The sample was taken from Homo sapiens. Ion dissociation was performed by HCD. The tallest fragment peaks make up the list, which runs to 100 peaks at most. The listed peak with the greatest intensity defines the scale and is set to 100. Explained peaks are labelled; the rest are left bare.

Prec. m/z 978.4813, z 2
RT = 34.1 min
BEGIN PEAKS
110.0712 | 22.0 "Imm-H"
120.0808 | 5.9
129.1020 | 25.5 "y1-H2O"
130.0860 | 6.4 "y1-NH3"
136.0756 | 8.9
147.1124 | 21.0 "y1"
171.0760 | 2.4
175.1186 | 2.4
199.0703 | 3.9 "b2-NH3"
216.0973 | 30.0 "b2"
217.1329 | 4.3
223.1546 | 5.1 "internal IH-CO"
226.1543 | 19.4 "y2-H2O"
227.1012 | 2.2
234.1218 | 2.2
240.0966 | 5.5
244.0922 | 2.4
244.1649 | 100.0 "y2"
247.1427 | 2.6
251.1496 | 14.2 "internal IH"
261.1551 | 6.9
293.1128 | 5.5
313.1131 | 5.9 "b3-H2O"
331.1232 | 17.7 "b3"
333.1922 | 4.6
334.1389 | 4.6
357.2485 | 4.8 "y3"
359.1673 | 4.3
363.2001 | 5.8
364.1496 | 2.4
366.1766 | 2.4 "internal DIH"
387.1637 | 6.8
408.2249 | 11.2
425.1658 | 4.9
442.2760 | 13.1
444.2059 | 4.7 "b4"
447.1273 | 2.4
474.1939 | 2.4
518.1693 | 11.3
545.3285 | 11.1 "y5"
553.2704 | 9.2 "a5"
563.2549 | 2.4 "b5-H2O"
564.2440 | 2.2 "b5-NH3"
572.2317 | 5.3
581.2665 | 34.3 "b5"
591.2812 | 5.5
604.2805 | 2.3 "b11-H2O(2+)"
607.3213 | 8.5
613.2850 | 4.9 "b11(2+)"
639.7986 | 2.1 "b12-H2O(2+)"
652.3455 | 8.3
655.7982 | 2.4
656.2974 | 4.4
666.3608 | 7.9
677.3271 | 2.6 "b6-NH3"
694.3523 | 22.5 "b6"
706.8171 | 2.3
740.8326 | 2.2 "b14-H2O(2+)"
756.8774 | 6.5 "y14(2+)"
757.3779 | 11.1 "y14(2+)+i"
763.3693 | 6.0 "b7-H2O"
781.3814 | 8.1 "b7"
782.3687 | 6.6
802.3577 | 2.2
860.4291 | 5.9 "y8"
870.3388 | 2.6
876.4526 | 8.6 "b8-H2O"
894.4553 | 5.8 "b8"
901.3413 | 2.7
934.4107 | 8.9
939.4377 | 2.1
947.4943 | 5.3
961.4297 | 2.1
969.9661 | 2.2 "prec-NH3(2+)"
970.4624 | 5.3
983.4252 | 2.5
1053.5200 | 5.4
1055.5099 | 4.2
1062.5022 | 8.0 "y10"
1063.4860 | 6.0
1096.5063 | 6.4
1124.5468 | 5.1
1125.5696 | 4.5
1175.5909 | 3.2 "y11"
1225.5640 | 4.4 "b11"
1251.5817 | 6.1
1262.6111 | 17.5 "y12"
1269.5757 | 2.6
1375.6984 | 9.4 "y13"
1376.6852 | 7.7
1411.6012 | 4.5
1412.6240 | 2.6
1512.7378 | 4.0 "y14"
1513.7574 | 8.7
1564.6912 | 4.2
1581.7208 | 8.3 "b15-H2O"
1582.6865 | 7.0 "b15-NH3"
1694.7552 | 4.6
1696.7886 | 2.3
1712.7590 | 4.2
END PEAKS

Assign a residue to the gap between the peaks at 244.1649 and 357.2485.
The gap comes to 113.0836. The residue that fits is leucine or isoleucine (L/I), residue mass 113.0841.

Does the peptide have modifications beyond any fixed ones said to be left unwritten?
None to report.

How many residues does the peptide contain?
Its length is 18 residues.

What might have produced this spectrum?
NTDIHLSISDEADSTIPK
Posterior probability: 99%
Other contenders: none